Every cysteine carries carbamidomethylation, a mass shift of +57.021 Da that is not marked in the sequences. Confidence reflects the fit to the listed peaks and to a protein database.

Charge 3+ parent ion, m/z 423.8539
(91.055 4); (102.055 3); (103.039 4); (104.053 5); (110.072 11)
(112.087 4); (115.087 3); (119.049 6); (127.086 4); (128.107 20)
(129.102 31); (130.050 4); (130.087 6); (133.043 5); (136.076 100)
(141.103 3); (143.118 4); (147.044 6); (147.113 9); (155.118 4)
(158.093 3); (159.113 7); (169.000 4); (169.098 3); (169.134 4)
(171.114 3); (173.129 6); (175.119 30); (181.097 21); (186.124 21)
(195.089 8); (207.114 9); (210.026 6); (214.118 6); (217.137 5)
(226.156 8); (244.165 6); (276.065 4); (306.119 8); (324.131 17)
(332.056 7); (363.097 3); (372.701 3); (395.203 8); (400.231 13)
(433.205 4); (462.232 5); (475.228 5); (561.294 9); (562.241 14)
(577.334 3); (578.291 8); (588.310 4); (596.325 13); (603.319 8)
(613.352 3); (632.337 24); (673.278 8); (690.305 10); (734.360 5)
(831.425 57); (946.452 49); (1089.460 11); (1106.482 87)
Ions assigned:
175.12,y1
400.23,y3
613.35,y5
372.70,y6^2
831.43,y7
946.45,y8
1106.48,y9
158.09,y1-NH3
596.33,y5-NH3
1089.46,y9-NH3
276.07,internal-CD
363.10,internal-CDS
104.05,immonium M
112.09,immonium R-NH3
133.04,immonium C(cam)
136.08,immonium Y
Possible sequences:
* YCDSMGRPQR: 0.99
PTMs: only the fixed ones
Calculated mass: 1268.5390 Da
Explained intensity: 50%
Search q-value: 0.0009
Protein's organism: Saccharomyces cerevisiae
Order not fixed by the main ion series: G6-R7, P8-Q9

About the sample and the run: Organisms in this study: Chlamydomonas reinhardtii and Saccharomyces cerevisiae. Conditions of this sample: material: cell lysate; medium: full medium with 2% glucose; extract: GFP-Trap co-immunoprecipitation, on-bead tryptic digest. Proteolytic enzyme: trypsin. Instrument used: Q Exactive HF. The peak lists were processed by MaxQuant, which moves fragments of known charge to their 1+ m/z.